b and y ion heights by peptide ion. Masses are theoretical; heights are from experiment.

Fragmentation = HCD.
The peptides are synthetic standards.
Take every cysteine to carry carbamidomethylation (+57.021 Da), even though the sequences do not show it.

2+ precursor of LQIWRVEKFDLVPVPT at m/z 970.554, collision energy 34
<peaks>
217.118 1.00 y2
242.150 0.18 b2
355.234 0.03 b3
413.239 0.05 y4
600.848 0.01 b9++
625.392 0.01 y6
658.362 0.10 b10++
697.414 0.04 b5
714.904 0.02 b11++
764.438 0.02 b12++
796.483 0.03 b6
812.964 0.06 b13++
862.498 0.02 b14++
925.525 0.11 b7
1053.620 0.04 b8
1200.689 0.02 b9
1315.716 0.20 b10
1428.800 0.07 b11
1527.868 0.18 b12
1723.989 0.05 b14
</peaks>

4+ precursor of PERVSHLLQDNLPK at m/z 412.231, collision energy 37
<peaks>
147.113 0.31 y1
227.103 0.02 b2
236.126 0.03 b6+++
244.166 0.91 y2
353.685 1.00 b6++
357.250 0.08 y3
383.204 0.10 b3
410.227 0.60 b7++
466.769 0.13 b8++
471.293 0.04 y4
482.272 0.06 b4
530.799 0.05 b9++
569.304 0.26 b5
586.320 0.08 y5
588.312 0.11 b10++
632.356 0.03 y11++
706.363 0.97 b6
714.378 0.03 y6
819.447 0.18 b7
932.531 0.06 b8
</peaks>

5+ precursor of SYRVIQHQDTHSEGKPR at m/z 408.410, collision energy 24
<peaks>
136.589 0.06 y2++
175.119 0.09 y1
204.106 0.01 b3++
229.148 0.20 y4++
251.103 0.02 b2
253.640 0.02 b4++
270.812 0.07 y7+++
272.172 0.55 y2
295.496 0.01 b7+++
304.495 1.00 y8+++
310.182 0.03 b5++
337.185 0.21 y6++
338.182 0.01 b8+++
374.211 0.03 b6++
385.523 0.03 y10+++
405.714 0.16 y7++
407.204 0.07 b3
431.209 0.41 y11+++
455.893 0.07 b11+++
456.238 0.19 y8++
457.288 0.11 y4
473.896 0.07 y12+++
484.904 0.03 b12+++
506.272 0.17 b4
506.770 0.05 b8++
511.590 0.05 y13+++
513.752 0.06 y9++
527.918 0.13 b13+++
544.613 0.02 y14+++
546.925 0.22 b14+++
564.283 0.94 b9++
577.781 0.08 y10++
586.331 0.05 y5
589.624 0.05 b15+++
614.807 0.06 b10++
619.356 0.13 b5
646.311 0.04 y11++
673.363 0.07 y6
683.337 0.02 b11++
747.415 0.14 b6
884.474 0.02 b7
</peaks>